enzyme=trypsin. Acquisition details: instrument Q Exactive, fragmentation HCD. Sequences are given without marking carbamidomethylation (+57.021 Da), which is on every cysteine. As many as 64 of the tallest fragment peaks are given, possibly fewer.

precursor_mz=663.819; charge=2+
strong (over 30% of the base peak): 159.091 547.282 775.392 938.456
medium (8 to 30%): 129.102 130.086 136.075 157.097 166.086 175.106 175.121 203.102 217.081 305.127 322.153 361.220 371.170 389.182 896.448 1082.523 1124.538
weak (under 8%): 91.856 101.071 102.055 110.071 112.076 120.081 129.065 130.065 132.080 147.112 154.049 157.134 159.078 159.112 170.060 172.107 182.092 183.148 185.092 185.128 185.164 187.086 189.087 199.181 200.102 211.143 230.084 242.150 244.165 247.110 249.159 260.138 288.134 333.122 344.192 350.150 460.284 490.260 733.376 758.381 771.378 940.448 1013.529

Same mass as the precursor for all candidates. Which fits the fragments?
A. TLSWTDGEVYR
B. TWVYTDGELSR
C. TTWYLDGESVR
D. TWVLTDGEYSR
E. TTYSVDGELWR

Answer: C
Counting the matched b and y ions gives 1 for A, 3 for B, 9 for C, 3 for D and 3 for E.

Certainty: 0.99
Annotated peaks: 175.121 [y1] | 361.220 [y3] | 490.260 [y4] | 547.282 [y5] | 775.392 [y7] | 938.456 [y8] | 1124.538 [y9] | 203.102 [b2] | 389.182 [b3] | 344.192 [y3-NH3] | 185.092 [b2-H2O] | 371.170 [b3-H2O] | 175.106 [a2] | 189.087 [int ES-CO] | 217.081 [int ES] | 260.138 [int TW-CO] | 288.134 [int TW] | 322.153 [int WY-CO] | 350.150 [int WY] | 102.055 [E immonium] | 136.075 [Y immonium] | 159.091 [W immonium]